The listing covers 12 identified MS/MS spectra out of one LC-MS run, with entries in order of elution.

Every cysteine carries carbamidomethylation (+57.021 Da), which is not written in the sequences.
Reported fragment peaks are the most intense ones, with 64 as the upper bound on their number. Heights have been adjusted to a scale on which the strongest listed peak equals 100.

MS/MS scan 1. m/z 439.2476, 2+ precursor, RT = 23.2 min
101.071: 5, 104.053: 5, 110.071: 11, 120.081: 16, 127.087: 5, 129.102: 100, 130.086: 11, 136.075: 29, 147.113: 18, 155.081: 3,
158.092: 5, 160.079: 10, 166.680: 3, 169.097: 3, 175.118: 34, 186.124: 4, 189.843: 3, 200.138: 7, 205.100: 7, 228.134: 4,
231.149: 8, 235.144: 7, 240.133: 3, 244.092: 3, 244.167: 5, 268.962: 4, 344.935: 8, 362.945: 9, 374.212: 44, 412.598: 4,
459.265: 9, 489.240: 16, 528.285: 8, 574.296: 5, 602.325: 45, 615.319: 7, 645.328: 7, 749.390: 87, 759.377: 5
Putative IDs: {"KFIDQAR": "99%"}
Share of listed intensity explained: 45%
Bonds covered: 5 of 6
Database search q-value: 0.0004
Marked peaks:
* 749.390 = y6+
* 602.325 = y5+
* 374.212 = y3+
* 175.118 = y1+
* 120.081 = F immonium
* 489.240 = y4+
* 158.092 = y1-NH3+
* 101.071 = Q immonium
* 244.092 = int DQ

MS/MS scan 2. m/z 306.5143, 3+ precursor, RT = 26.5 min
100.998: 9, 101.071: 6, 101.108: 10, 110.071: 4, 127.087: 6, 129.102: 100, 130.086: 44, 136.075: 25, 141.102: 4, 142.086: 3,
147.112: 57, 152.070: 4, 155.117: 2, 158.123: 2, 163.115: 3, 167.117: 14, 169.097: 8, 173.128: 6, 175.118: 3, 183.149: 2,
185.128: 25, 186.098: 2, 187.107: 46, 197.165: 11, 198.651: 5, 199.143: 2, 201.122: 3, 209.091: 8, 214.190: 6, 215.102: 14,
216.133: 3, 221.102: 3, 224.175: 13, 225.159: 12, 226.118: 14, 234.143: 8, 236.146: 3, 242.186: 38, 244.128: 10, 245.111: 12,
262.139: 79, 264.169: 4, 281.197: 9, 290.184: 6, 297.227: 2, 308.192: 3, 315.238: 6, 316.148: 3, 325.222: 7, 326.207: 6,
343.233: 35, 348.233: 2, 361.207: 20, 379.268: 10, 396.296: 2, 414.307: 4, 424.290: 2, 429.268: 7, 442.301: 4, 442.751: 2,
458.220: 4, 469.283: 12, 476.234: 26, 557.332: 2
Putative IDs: {"KLTVDVDK": "99%"}
Share of listed intensity explained: 71%
Bonds covered: 6 of 7
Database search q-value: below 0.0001
Marked peaks:
* 129.102 = y1-H2O+
* 262.139 = y2+
* 147.112 = y1+
* 187.107 = int VD-CO
* 130.086 = y1-NH3+
* 242.186 = b2+
* 343.233 = b3+
* 476.234 = y4+
* 361.207 = y3+
* 215.102 = int VD
* 224.175 = b2-H2O+
* 225.159 = b2-NH3+
* 245.111 = y2-NH3+
* 101.108 = a1+
* 244.128 = y2-H2O+
* 325.222 = b3-H2O+
* 326.207 = b3-NH3+
* 173.128 = int TV-CO
* 315.238 = a3+
* 214.190 = a2+
* 458.220 = y4-H2O+
* 414.307 = a4+
* 442.301 = b4+
* 163.115 = b3-H2O++
* 201.122 = int TV
* 316.148 = int TVD
* 424.290 = b4-H2O+
* 557.332 = b5+

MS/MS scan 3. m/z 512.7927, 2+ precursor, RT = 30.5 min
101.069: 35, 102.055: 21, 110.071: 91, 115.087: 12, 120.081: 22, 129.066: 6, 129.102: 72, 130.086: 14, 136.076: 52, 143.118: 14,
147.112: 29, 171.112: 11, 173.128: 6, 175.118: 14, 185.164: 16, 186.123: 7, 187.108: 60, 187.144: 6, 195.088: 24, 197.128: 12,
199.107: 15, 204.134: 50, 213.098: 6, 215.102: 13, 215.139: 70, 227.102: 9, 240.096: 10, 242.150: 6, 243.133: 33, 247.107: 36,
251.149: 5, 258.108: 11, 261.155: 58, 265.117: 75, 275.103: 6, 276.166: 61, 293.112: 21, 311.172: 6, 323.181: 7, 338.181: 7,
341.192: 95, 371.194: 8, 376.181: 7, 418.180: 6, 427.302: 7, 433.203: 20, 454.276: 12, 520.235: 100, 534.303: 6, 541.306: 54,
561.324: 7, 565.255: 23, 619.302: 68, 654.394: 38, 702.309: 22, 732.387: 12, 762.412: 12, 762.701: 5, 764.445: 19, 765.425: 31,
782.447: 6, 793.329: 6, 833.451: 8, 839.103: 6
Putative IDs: {"LEQLSIHGK": "99%"}
Share of listed intensity explained: 45%
Bonds covered: 7 of 8
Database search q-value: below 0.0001
Marked peaks:
* 341.192 = y3+
* 110.071 = H immonium
* 129.102 = y1-H2O+
* 215.139 = a2+
* 187.108 = y2-NH3+
* 541.306 = y5+
* 204.134 = y2+
* 654.394 = y6+
* 243.133 = b2+
* 765.425 = y7-NH3+
* 147.112 = y1+
* 102.055 = E immonium
* 764.445 = y7-H2O+
* 130.086 = y1-NH3+
* 454.276 = y4+
* 371.194 = b3+
* 186.123 = y2-H2O+
* 338.181 = int SIH
* 323.181 = y3-H2O+
* 782.447 = y7+
Another precursor seems to contribute: EYIVSGDGGK, charge 2, m/z 512.75; its peaks: y3+ 261.155, b2+ 293.112, y4+ 376.181, y5+ 433.203, y6+ 520.235, y7+ 619.302, y8+ 732.387

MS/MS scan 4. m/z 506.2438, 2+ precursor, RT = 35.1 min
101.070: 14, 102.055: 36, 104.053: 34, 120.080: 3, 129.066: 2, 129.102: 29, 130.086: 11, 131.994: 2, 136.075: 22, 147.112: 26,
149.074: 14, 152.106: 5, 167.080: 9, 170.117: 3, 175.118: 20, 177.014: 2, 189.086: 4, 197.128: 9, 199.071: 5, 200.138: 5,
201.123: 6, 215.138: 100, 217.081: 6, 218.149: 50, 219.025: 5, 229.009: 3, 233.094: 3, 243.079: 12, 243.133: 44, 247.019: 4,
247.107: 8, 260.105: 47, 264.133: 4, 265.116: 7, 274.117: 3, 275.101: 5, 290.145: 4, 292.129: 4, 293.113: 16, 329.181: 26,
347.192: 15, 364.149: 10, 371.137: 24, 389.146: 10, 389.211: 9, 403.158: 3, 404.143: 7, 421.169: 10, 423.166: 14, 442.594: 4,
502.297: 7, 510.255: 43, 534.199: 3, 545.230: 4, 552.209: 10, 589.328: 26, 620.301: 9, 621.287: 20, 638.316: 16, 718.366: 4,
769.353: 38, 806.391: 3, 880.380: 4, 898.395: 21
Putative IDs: {"LEMQYEAK": "99%"}
Share of listed intensity explained: 79%
Bonds covered: 7 of 7
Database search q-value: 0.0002
Marked peaks:
* 215.138 = a2+
* 218.149 = y2+
* 260.105 = int MQ
* 243.133 = b2+
* 510.255 = y4+
* 769.353 = y6+
* 102.055 = E immonium
* 104.053 = M immonium
* 129.102 = y1-H2O+
* 329.181 = y3-H2O+
* 147.112 = y1+
* 371.137 = int EMQ-H2O
* 136.075 = Y immonium
* 898.395 = y7+
* 621.287 = y5-NH3+
* 293.113 = int YE
* 638.316 = y5+
* 347.192 = y3+
* 101.070 = Q immonium
* 423.166 = int MQY
* 130.086 = y1-NH3+
* 389.146 = int EMQ
* 421.169 = int QYE
* 364.149 = int YEA
* 552.209 = int EMQY
* 620.301 = y5-H2O+
* 265.116 = int YE-CO
* 201.123 = y2-NH3+
* 200.138 = y2-H2O+
* 275.101 = int YE-H2O
* 880.380 = y7-H2O+
* 292.129 = int QY
* 264.133 = int QY-CO
* 403.158 = int QYE-H2O

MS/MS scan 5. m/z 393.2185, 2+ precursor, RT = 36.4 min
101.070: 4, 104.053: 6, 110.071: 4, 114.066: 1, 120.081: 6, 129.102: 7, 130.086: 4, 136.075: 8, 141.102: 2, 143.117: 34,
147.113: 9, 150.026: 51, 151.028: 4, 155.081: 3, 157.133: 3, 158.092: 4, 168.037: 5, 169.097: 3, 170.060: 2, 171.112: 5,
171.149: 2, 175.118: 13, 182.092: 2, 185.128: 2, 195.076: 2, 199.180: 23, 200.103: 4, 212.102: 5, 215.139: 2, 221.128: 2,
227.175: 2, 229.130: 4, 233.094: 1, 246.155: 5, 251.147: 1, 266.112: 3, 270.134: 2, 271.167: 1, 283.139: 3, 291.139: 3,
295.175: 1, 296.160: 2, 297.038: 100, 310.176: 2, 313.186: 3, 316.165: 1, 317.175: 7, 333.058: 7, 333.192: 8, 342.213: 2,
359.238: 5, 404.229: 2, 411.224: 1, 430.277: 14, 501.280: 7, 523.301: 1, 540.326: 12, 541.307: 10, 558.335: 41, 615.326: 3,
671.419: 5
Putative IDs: {"GINPAWK": "99%"}
Share of listed intensity explained: 17%
Bonds covered: 5 of 6
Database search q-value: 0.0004
Marked peaks:
* 143.117 = a2+
* 147.113 = y1+
* 333.192 = y2+
* 129.102 = y1-H2O+
* 501.280 = y4+
* 171.112 = b2+
* 130.086 = y1-NH3+
* 615.326 = y5+
* 404.229 = y3+
* 251.147 = y4++
* 316.165 = y2-NH3+

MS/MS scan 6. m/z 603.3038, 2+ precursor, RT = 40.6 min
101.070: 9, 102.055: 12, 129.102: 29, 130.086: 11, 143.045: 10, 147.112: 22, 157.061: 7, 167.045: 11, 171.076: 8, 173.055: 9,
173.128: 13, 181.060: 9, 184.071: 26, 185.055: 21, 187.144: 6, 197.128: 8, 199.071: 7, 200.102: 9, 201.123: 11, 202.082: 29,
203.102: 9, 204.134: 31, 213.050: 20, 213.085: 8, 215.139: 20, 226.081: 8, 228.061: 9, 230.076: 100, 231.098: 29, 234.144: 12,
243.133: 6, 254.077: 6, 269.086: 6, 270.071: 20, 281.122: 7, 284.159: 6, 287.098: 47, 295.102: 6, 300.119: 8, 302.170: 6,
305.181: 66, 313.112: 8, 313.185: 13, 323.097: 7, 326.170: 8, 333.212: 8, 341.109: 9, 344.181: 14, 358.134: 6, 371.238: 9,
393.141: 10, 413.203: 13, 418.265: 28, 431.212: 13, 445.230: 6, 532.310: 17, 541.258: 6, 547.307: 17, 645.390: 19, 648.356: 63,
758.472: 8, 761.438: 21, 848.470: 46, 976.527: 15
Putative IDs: {"NDGASITEITGK": "99%"}
Share of listed intensity explained: 73%
Bonds covered: 10 of 11
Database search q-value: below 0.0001
Marked peaks:
* 230.076 = b2+
* 305.181 = y3+
* 648.356 = y6+
* 287.098 = b3+
* 848.470 = y8+
* 204.134 = y2+
* 202.082 = a2+
* 231.098 = int TE
* 129.102 = y1-H2O+
* 418.265 = y4+
* 147.112 = y1+
* 761.438 = y7+
* 270.071 = b3-NH3+
* 213.050 = b2-NH3+
* 215.139 = int IT
* 547.307 = y5+
* 976.527 = y10+
* 344.181 = int ITE
* 173.128 = int SI-CO
* 431.212 = int SITE
* 102.055 = E immonium
* 201.123 = int SI
* 130.086 = y1-NH3+
* 173.055 = int DG
* 341.109 = b4-NH3+
* 203.102 = int TE-CO
* 213.085 = int TE-H2O
* 326.170 = int ITE-H2O
* 197.128 = int IT-H2O
* 284.159 = int SIT-H2O
* 358.134 = b4+
* 243.133 = int EI
* 445.230 = int TEIT
* 269.086 = b3-H2O+
* 187.144 = int IT-CO
* 302.170 = int SIT
Another precursor seems to contribute: ESTEIIAQVSK, charge 2, m/z 602.82; its peaks: y2+ 234.144, y3+ 333.212, y5+ 532.310, y6+ 645.390, y7+ 758.472

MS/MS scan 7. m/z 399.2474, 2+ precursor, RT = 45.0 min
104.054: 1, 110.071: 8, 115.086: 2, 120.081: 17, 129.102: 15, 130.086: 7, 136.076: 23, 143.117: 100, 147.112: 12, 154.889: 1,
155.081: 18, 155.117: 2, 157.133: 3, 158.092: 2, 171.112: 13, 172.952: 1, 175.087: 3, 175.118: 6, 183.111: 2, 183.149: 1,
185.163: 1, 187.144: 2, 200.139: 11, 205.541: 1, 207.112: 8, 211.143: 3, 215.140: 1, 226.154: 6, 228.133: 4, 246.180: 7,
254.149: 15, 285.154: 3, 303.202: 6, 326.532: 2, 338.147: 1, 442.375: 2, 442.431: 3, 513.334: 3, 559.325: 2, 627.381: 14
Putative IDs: {"GINIPGVK": "99%"}
Share of listed intensity explained: 69%
Bonds covered: 5 of 7
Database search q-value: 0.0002
Marked peaks:
* 143.117 = a2+
* 155.081 = int PG
* 254.149 = int PGV
* 129.102 = y1-H2O+
* 627.381 = y6+
* 171.112 = b2+
* 147.112 = y1+
* 200.139 = int IN-CO
* 246.180 = y2+
* 130.086 = y1-NH3+
* 303.202 = y3+
* 228.133 = int IN
* 513.334 = y5+
* 285.154 = b3+
* 211.143 = int IP
* 183.149 = int IP-CO

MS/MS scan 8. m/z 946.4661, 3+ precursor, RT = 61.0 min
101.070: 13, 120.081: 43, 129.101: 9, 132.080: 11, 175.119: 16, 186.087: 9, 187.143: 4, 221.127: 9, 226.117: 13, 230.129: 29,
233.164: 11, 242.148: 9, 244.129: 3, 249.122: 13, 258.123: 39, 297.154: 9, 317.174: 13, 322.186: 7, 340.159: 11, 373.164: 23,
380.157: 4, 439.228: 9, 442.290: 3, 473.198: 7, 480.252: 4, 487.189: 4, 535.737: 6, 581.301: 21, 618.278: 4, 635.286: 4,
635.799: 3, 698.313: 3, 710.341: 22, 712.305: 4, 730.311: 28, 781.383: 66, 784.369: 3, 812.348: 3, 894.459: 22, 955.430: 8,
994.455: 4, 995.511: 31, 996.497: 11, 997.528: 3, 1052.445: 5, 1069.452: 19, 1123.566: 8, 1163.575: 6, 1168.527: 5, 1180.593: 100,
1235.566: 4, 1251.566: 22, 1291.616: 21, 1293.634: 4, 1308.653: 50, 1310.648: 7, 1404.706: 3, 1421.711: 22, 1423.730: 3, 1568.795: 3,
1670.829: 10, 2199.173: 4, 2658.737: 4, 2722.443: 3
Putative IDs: {"AWNDKDPQNVTFIQGQTIAETSAFR": "99%"}
Share of listed intensity explained: 81%
Bonds covered: 19 of 24
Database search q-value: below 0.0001
Marked peaks:
* 1180.593 = y11+
* 781.383 = y7+
* 1308.653 = y12+
* 120.081 = F immonium
* 258.123 = b2+
* 995.511 = y9+
* 230.129 = a2+
* 730.311 = b6+
* 1251.566 = b11-H2O+
* 710.341 = y6+
* 894.459 = y8+
* 1421.711 = y13+
* 581.301 = y5+
* 1291.616 = y12-NH3+
* 1069.452 = b9+
* 175.119 = y1+
* 226.117 = int PQ
* 101.070 = Q immonium
* 249.122 = int TF
* 340.159 = int PQN
* 242.148 = int IQ
* 221.127 = int TF-CO
* 439.228 = y8-NH3++
* 186.087 = int QG
* 1123.566 = y10+
* 955.430 = b8+
* 322.186 = y2+
* 473.198 = int NDKD
* 1163.575 = y11-NH3+
* 1052.445 = b9-NH3+
* 1168.527 = b10+
* 712.305 = b6-H2O+
* 480.252 = y4+
* 635.286 = b11++
* 487.189 = b4+
* 1568.795 = y14+
* 244.129 = int DK
* 1404.706 = y13-NH3+

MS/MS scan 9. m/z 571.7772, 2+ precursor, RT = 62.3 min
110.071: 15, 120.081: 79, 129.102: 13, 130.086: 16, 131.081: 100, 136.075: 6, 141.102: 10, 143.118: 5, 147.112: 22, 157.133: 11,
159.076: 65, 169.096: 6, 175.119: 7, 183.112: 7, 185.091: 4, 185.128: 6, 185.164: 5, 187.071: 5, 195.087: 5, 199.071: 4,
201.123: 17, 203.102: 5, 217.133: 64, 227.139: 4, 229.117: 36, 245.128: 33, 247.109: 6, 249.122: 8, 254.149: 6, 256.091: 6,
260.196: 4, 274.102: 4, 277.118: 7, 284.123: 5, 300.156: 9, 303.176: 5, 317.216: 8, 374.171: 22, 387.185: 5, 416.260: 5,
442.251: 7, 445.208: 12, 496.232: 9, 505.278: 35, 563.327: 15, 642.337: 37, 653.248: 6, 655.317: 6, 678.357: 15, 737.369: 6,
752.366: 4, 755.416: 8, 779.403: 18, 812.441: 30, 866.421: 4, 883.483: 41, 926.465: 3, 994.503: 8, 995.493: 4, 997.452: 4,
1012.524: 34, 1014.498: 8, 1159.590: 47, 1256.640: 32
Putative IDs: {"ESFTDFLQR": "90%"}
Share of listed intensity explained: 15%
Bonds covered: 7 of 8
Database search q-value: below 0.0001
Marked peaks:
* 120.081 = F immonium
* 779.403 = y6+
* 563.327 = y4+
* 678.357 = y5+
* 175.119 = y1+
* 303.176 = y2+
* 416.260 = y3+
* 199.071 = b2-H2O+
* 995.493 = y8-H2O+
* 926.465 = y7+
Another precursor seems to contribute: SALDAPFEAGLHGMGIK, charge 3, m/z 571.96; its peaks: y1+ 147.112, b2+ 159.076, y2+ 260.196, y3+ 317.216, b4+ 387.185, y5+ 505.278, y6+ 642.337, y7+ 755.416, y8+ 812.441, y9+ 883.483, y10+ 1012.524, y11+ 1159.590, y12+ 1256.640

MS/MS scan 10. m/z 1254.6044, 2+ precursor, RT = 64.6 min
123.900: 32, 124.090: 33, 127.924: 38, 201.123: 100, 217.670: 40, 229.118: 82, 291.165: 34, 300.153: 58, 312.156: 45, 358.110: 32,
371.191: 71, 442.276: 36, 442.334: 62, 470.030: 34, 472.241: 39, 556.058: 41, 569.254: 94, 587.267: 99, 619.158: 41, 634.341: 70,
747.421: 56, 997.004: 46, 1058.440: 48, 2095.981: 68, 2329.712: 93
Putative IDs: {"DIAADTIVTPESENSSMITLESGK": "90%"}
Share of listed intensity explained: 48%
Bonds covered: 7 of 23
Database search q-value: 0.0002
Marked peaks:
* 201.123 = a2+
* 587.267 = b6+
* 569.254 = b6-H2O+
* 229.118 = b2+
* 371.191 = b4+
* 634.341 = y6+
* 300.153 = b3+
* 747.421 = y7+
* 291.165 = y3+

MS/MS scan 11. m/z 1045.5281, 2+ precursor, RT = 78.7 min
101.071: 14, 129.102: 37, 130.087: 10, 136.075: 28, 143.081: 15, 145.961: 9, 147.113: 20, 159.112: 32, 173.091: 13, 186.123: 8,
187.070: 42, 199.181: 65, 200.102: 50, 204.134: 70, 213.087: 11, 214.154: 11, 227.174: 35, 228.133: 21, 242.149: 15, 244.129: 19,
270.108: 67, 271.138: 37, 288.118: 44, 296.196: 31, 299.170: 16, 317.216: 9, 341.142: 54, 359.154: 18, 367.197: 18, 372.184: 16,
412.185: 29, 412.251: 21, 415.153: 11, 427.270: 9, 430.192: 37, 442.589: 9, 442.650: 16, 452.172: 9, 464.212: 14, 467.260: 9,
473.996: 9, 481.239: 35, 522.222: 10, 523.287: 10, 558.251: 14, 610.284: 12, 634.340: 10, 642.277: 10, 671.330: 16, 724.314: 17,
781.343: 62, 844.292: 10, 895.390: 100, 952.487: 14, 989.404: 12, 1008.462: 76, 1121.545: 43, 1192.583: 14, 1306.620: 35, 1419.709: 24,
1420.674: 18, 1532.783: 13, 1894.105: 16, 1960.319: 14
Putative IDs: {"GETAAQILNAIINGNENYGK": "99%"}
Share of listed intensity explained: 84%
Bonds covered: 18 of 19
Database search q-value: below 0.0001
Marked peaks:
* 895.390 = y8+
* 1008.462 = y9+
* 204.134 = y2+
* 270.108 = b3-H2O+
* 199.181 = int IL-CO
* 781.343 = y7+
* 341.142 = b4-H2O+
* 200.102 = int AQ
* 288.118 = b3+
* 1121.545 = y10+
* 187.070 = b2+
* 271.138 = int AAQ
* 129.102 = y1-H2O+
* 430.192 = b5+
* 481.239 = y4+
* 1306.620 = y12+
* 227.174 = int IL
* 412.185 = b5-H2O+
* 136.075 = Y immonium
* 1419.709 = y13+
* 412.251 = int ILNA
* 228.133 = int LN
* 147.113 = y1+
* 244.129 = int TAA
* 359.154 = b4+
* 367.197 = y3+
* 724.314 = y6+
* 299.170 = int LNA
* 372.184 = int TAAQ
* 671.330 = b7+
* 242.149 = int QI
* 143.081 = int AA
* 1192.583 = y11+
* 464.212 = y4-NH3+
* 952.487 = y18++
* 558.251 = b6+
* 101.071 = Q immonium
* 173.091 = int TA
* 1532.783 = y14+
* 610.284 = y5+
* 214.154 = int QI-CO
* 415.153 = int NGNE
* 130.087 = y1-NH3+
* 186.123 = y2-H2O+

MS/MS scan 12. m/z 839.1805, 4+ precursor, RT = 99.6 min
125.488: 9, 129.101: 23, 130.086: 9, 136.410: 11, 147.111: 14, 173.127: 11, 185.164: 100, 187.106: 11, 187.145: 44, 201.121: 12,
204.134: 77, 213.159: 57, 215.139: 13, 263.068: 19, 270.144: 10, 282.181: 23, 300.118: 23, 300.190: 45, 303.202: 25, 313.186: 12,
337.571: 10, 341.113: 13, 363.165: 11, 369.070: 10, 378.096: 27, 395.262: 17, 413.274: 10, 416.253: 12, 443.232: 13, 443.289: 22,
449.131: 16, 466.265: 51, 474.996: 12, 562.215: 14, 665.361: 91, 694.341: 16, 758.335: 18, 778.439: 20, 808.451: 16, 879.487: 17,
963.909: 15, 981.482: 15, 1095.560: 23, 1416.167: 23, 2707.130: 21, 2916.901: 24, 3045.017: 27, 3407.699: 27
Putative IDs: {"LVSLVNNEESVTIDDM[+15.9949]ALSVISETIAQYVGK": "90%"}
Share of listed intensity explained: 70%
Bonds covered: 11 of 30
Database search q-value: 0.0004
Marked peaks:
* 185.164 = a2+
* 665.361 = y6+
* 204.134 = y2+
* 213.159 = b2+
* 466.265 = y4+
* 300.190 = b3+
* 187.145 = int TI-CO
* 378.096 = int DDM[+15.9949]
* 303.202 = y3+
* 129.101 = y1-H2O+
* 282.181 = b3-H2O+
* 1095.560 = y10+
* 778.439 = y7+
* 263.068 = int DM[+15.9949]
* 395.262 = b4-H2O+
* 879.487 = y8+
* 449.131 = int DDM[+15.9949]A
* 981.482 = b9-NH3+
* 147.111 = y1+
* 215.139 = int TI
* 201.121 = int SL
* 313.186 = int IAQ
* 187.106 = y2-NH3+
* 363.165 = int AQY
* 173.127 = int SL-CO
* 413.274 = b4+
* 130.086 = y1-NH3+

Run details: Sample conditions: material: cell pellet. Proteins were subjected to digestion with trypsin. The instrument in this experiment was Q Exactive.